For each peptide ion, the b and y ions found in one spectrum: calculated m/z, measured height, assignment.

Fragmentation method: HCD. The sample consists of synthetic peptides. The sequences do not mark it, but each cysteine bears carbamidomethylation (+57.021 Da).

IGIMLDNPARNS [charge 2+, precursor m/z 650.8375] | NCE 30
106.050(6%) y1
171.113(20%) b2
220.093(4%) y2
284.197(72%) b3
376.194(12%) y3
415.237(38%) b4
443.723(2%) y8²⁺
447.231(7%) y4
509.243(6%) y9²⁺
528.321(5%) b5
541.295(7%) b10²⁺
544.284(70%) y5
565.785(2%) y10²⁺
643.348(6%) b6
658.327(73%) y6
757.391(4%) b7
773.354(100%) y7
886.438(99%) y8
1017.478(94%) y9
1081.582(5%) b10
1130.562(7%) y10
1187.584(33%) y11

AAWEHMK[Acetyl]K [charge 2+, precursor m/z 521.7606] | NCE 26
143.081(12%) b2
147.113(12%) y1
293.163(4%) y4²⁺
317.218(11%) y2
329.161(10%) b3
357.684(2%) y5²⁺
448.259(17%) y3
448.708(1%) b7²⁺
450.723(100%) y6²⁺
458.203(5%) b4
486.242(44%) y7²⁺
585.318(37%) y4
595.262(7%) b5
714.360(32%) y5
726.303(5%) b6
896.408(12%) b7
900.440(29%) y6
971.477(3%) y7

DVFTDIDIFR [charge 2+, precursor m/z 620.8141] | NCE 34
175.119(26%) y1
215.103(76%) b2
322.187(15%) y2
362.171(15%) b3
435.271(37%) y3
440.232(2%) y7²⁺
463.219(5%) b4
513.766(5%) y8²⁺
550.298(46%) y4
563.301(2%) y9²⁺
578.246(2%) b5
663.382(58%) y5
778.409(92%) y6
879.457(100%) y7
1026.526(82%) y8

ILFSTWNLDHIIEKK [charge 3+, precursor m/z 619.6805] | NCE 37
147.113(45%) y1
227.175(100%) b2
275.208(54%) y2
374.244(3%) b3
404.250(22%) y3
517.334(33%) y4
555.319(9%) y9²⁺
630.419(18%) y5
648.359(27%) y10²⁺
698.883(17%) y11²⁺
742.399(22%) y12²⁺
767.477(43%) y6
815.933(24%) y13²⁺
872.475(4%) y14²⁺
882.504(37%) y7
995.588(27%) y8
1109.631(44%) y9
1227.616(10%) b10
1295.711(15%) y10
1396.758(4%) y11

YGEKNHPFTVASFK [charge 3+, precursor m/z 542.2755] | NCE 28
147.113(12%) y1
221.092(8%) b2
294.181(5%) y2
350.135(3%) b3
365.169(10%) b6²⁺
381.213(4%) y3
413.696(3%) b7²⁺
448.747(100%) y8²⁺
452.250(6%) y4
478.230(1%) b4
487.230(8%) b8²⁺
517.277(2%) y9²⁺
537.754(4%) b9²⁺
551.319(6%) y5
574.298(4%) y10²⁺
587.288(4%) b10²⁺
592.273(2%) b5
622.807(5%) b11²⁺
638.346(9%) y11²⁺
652.366(31%) y6
666.323(8%) b12²⁺
702.867(9%) y12²⁺
729.331(51%) b6
731.378(36%) y13²⁺
739.857(3%) b13²⁺
799.435(14%) y7
896.488(13%) y8

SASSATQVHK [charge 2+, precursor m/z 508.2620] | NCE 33
147.113(26%) y1
159.076(79%) b2
246.108(16%) b3
284.172(49%) y2
306.677(3%) y5²⁺
342.195(7%) y6²⁺
383.240(16%) y3
385.711(15%) y7²⁺
429.227(40%) y8²⁺
464.746(8%) y9²⁺
511.299(13%) y4
612.346(49%) y5
683.383(52%) y6
770.416(52%) y7
857.448(100%) y8
869.411(3%) b9

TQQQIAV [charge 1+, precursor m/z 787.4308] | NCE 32
118.086(1%) y1
189.123(7%) y2
230.114(89%) b2
302.207(2%) y3
358.172(72%) b3
430.266(4%) y4
486.231(100%) b4
558.325(4%) y5
599.315(29%) b5
670.352(7%) b6

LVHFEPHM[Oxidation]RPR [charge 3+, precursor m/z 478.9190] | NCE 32
175.119(7%) y1
213.160(9%) b2
272.172(9%) y2
350.219(27%) b3
405.214(48%) y6²⁺
428.273(2%) y3
469.735(16%) y7²⁺
497.287(2%) b4
543.269(100%) y8²⁺
611.799(73%) y9²⁺
626.330(5%) b5
661.333(7%) y10²⁺
809.420(2%) y6

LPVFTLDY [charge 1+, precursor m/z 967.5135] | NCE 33
182.081(14%) y1
211.144(94%) b2
297.108(19%) y2
310.213(100%) b3
410.192(10%) y3
457.281(72%) b4
558.329(74%) b5
671.413(13%) b6
786.440(54%) b7
854.429(23%) y7

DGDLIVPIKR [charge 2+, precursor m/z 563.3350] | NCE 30
173.056(8%) b2
175.119(11%) y1
288.083(75%) b3
303.214(3%) y2
306.713(3%) y5²⁺
363.255(2%) y6²⁺
401.167(50%) b4
416.298(1%) y3
419.797(12%) y7²⁺
477.311(5%) y8²⁺
505.821(9%) y9²⁺
513.351(100%) y4
514.251(21%) b5
612.419(100%) y5
613.319(4%) b6
725.503(64%) y6
838.587(11%) y7
953.614(2%) y8

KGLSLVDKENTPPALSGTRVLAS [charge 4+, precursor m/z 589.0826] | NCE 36
106.050(99%) y1
177.087(46%) y2
186.124(7%) b2
250.166(1%) b5²⁺
290.171(2%) y3
299.208(13%) b3
299.700(2%) b6²⁺
352.208(1%) y7²⁺
357.213(2%) b7²⁺
386.240(11%) b4
395.725(3%) y8²⁺
395.887(2%) b11³⁺
428.238(4%) b12³⁺
452.267(2%) y9²⁺
460.589(2%) b13³⁺
485.782(5%) b9²⁺
487.785(6%) y10²⁺
499.324(29%) b5
536.311(4%) y11²⁺
542.803(14%) b10²⁺
545.341(6%) y5
550.974(2%) b16³⁺
569.981(2%) b17³⁺
593.327(85%) b11²⁺
598.392(35%) b6
641.854(24%) b12²⁺
646.388(17%) y6
655.697(14%) b19³⁺
656.697(3%) y19³⁺
688.720(12%) b20³⁺
690.380(6%) b13²⁺
703.410(66%) y7
713.419(19%) b7
725.899(94%) b14²⁺
726.414(77%) b21³⁺
750.094(5%) b22³⁺
782.441(19%) b15²⁺
790.442(100%) y8
841.514(5%) b8
903.526(12%) y9
974.563(6%) y10
1071.616(3%) y11
1084.600(3%) b10
1185.647(10%) b11